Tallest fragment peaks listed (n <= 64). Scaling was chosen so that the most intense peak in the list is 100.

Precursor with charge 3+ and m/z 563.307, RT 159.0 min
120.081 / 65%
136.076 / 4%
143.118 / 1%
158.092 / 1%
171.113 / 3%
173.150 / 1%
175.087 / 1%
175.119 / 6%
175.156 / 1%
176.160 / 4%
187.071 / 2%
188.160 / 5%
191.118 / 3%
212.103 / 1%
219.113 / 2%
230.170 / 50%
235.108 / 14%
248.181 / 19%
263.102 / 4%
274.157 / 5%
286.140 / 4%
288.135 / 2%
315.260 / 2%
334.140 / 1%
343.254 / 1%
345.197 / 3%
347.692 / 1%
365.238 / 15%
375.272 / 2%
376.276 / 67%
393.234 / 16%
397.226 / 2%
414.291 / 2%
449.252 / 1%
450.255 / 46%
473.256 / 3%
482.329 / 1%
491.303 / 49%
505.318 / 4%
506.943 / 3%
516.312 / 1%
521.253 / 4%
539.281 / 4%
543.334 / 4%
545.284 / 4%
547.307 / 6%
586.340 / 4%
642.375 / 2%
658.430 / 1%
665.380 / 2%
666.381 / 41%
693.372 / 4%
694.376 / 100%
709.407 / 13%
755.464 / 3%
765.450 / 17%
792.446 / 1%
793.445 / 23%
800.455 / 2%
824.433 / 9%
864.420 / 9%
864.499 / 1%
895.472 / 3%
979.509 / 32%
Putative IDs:
  [TMT6plex]-YGPFVADFADK[TMT6plex] 0.99
Modified residues: a TMT 6/10/11-plex tag on the N-terminus and a TMT 6/10/11-plex tag on K11
Molecular formula: C75[13C]8H120N14[15N]2O21
Explained intensity: 83%
Cleavages seen: 9 of 10
Neutral mass: 1686.899 Da
Order not shown by the fragments: F8-A9
Matched peaks:
b4 694.376
y1 376.276
imm(F) 120.081
whole tag 230.170
y2 491.303
b2 450.255
a4 666.381
b7 979.509
b5 793.445
a5 765.450
b1 393.234
a1 365.238
internal DF-CO 235.108
y4 709.407
y5 824.433
b3 547.307
internal VAD 286.140
imm(Y) 136.076
internal DF 263.102
internal VA 171.113
internal FA-CO 191.118
y6 895.472
internal AD 187.071
internal FA 219.113
internal VA-CO 143.118
internal ADF 334.140

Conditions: Taxonomy: Homo sapiens. Recorded for this sample: material: lung tissue; clinical group: never-smoker lung adenocarcinoma without EGFR or ALK alteration; extract: tryptic peptides, high-pH reversed-phase fraction, global proteome; fraction: 5. The peptides come from proteins digested with trypsin. Instrument = Q Exactive; fragmentation = HCD.